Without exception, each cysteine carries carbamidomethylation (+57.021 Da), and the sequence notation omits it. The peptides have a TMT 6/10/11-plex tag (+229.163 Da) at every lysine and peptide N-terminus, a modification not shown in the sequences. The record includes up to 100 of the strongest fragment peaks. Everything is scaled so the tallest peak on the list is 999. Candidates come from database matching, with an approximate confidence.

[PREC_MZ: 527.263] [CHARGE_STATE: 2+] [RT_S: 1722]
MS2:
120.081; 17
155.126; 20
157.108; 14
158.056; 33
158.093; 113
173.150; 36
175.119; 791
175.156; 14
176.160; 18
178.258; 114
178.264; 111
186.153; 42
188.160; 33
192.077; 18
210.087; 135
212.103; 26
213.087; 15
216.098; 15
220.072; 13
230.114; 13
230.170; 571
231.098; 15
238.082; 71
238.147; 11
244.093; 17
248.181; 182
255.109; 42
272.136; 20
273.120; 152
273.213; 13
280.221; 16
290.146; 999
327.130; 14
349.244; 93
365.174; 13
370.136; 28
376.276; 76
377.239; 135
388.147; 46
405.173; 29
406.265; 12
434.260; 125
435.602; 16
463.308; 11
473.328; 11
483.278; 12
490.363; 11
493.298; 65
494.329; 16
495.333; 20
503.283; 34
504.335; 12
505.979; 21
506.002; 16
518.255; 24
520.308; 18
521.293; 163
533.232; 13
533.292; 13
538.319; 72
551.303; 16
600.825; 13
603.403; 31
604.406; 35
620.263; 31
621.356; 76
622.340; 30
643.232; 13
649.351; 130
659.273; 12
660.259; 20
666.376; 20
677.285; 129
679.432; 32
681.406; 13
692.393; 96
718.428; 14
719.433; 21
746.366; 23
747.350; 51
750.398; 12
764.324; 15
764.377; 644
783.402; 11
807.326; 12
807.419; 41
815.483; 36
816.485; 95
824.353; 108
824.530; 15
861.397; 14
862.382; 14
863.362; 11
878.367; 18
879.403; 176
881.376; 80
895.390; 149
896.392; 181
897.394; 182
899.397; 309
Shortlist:
- FGSQDDR - 99%
PTMs: only the fixed ones
Elemental formula: C41[13C]4H69N12[15N]O16
Monoisotopic mass: 1052.5090 Da
Explained peaks:
Imm-F 120.08
y1-H2O 157.11
y1-NH3 158.09
y1 175.12
SQ internal 216.10
tag ion 230.17
QD internal 244.09
y2-H2O 272.14
y2-NH3 273.12
y2 290.15
a1 349.24
b1 377.24
y3-NH3 388.15
y3 405.17
a2 406.27
b2 434.26
a3 493.30
b3-H2O 503.28
p-H2O²⁺ 518.26
b3 521.29
y4 533.23
y5 620.26
a4 621.36
b4 649.35
y6-H2O 659.27
y6-NH3 660.26
y6 677.29
b5-H2O 746.37
b5-NH3 747.35
b5 764.38
b6-H2O 861.40
b6-NH3 862.38
b6 879.40

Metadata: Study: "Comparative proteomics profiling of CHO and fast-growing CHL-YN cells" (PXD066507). The sample under study is from Cricetulus griseus. Sample details: tmt channels: CHO-K1-IgG cells, CHL-YN-IgG cells, lung tissue (triplicates); fraction: 24. Digest: trypsin. Acquisition: HCD on Orbitrap Fusion Lumos.